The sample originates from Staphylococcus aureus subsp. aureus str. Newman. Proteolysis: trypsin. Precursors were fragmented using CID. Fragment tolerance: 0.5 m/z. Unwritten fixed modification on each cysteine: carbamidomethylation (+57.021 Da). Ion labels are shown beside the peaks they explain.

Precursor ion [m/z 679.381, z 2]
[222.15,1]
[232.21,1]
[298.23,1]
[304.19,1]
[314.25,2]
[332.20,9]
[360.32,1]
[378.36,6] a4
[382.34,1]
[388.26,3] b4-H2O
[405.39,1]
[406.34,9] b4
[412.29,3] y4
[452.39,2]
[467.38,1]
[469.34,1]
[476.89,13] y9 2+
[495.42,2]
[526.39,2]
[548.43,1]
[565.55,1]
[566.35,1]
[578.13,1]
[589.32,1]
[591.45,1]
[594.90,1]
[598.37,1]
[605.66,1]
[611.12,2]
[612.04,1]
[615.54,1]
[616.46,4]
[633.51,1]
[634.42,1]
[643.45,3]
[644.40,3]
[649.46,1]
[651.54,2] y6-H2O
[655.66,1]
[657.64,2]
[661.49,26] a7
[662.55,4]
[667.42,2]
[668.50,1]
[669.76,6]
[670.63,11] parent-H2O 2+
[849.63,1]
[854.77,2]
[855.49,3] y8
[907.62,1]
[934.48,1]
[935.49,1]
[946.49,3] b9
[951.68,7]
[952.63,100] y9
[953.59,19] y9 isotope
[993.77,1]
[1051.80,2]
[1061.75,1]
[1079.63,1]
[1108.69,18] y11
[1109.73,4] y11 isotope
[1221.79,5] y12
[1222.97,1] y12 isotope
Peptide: K[Label:13C(6)15N(2)]IGVPGEQELGGR[Label:13C(6)15N(4)]
Match probability: 0.50
Not ruled out: K[Label:13C(6)15N(2)]LGVPGEQELGGR[Label:13C(6)15N(4)] [0.50]